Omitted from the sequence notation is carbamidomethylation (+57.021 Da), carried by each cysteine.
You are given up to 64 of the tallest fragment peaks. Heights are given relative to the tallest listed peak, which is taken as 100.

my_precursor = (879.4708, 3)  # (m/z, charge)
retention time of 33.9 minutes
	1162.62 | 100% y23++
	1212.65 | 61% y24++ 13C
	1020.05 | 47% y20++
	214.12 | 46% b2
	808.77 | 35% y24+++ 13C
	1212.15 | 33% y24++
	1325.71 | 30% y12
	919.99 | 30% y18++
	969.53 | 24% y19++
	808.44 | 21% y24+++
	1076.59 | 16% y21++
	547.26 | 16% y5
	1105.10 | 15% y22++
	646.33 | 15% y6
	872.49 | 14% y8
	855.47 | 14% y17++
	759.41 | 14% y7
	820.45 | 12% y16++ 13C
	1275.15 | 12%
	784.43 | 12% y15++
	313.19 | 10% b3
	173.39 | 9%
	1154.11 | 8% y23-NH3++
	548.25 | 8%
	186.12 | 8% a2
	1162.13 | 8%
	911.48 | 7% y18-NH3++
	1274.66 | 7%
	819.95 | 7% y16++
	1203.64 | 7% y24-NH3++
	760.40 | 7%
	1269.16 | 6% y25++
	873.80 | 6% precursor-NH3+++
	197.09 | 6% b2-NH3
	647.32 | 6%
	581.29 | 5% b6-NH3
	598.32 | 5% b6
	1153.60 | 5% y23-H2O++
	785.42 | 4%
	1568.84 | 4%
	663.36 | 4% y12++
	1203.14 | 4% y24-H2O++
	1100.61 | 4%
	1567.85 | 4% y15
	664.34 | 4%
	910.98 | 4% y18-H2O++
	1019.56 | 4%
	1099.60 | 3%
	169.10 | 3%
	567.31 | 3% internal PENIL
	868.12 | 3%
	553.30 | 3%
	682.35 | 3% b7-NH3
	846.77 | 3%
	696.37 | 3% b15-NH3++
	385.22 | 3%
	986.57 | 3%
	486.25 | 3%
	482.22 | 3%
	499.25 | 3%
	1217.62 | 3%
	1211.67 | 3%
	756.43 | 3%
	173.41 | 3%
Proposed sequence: VNVN[Deamidated]GLTVQ[Deamidated]AAGGKPENILLVGNNSR, 99%
Modified residues: deamidation on N4 and deamidation on Q9
Chemical formula: C112H190N34O39
Mass error: -0.9 ppm
Intensity explained: 85%
Bonds covered: 16 of 25
From protein: Putative transcriptional regulator YvhJ (yvhJ, A0A0D8FXJ1)
Position in protein: 53-78
Species: Ferrimicrobium acidiphilum
Order not shown by the fragments: G12-K14, P15-I18, G22-R26

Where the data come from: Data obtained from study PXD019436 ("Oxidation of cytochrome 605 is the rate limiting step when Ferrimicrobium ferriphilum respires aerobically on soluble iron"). The sample derives from Ferrimicrobium acidiphilum DSM 19497. The study asks which respiratory proteins let the acidophilic actinobacterium Ferrimicrobium acidiphilum oxidise extracellular ferrous iron, combining in situ absorbance kinetics on intact cells with genomic and proteomic analysis. For the proteome, a single cell pellet was digested and fractionated offline into 12 fractions, each analysed by LC-MS/MS. The sample was digested using trypsin. Run on Orbitrap Fusion, fragmented with HCD.